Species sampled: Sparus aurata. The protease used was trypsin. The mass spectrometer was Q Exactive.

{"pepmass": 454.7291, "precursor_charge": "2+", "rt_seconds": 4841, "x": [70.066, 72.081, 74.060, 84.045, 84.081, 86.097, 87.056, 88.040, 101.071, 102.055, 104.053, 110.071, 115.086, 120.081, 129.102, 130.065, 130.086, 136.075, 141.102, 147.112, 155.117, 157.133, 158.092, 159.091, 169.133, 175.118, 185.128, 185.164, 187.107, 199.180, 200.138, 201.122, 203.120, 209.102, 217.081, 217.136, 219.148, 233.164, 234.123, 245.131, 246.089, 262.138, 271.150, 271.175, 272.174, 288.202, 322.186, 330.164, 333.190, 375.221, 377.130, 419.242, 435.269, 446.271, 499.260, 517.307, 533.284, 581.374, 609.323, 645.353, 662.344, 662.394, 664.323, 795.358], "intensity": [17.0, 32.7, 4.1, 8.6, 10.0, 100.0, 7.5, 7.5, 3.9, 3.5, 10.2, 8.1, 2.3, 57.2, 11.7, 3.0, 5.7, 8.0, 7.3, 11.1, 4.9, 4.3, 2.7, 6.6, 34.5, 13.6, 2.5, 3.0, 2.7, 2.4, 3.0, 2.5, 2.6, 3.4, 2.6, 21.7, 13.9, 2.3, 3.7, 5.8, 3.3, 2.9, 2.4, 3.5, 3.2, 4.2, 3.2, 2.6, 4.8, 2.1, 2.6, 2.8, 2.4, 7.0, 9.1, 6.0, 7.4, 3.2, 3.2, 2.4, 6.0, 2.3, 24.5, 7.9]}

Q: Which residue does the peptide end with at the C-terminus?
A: It is arginine (R).

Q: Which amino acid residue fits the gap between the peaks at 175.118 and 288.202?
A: With a residue mass of 113.084, leucine or isoleucine (L/I) matches the gap of 113.084.

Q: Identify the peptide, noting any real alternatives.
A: LMMNMLR
Certainty: confident, 99%
Alternatives: -

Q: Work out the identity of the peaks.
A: 86.10 (L/I immonium), 87.06 (N immonium), 104.05 (M immonium), 158.09 (y1-NH3), 175.12 (y1), 217.14 (a2), 245.13 (b2), 271.18 (y2-NH3), 288.20 (y2), 377.13 (int(MMN)), 419.24 (y3), 533.28 (y4), 664.32 (y5), 795.36 (y6)

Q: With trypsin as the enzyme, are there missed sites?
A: No.

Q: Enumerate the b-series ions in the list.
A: b2.

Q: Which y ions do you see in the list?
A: y1, y2, y3, y4, y5 and y6.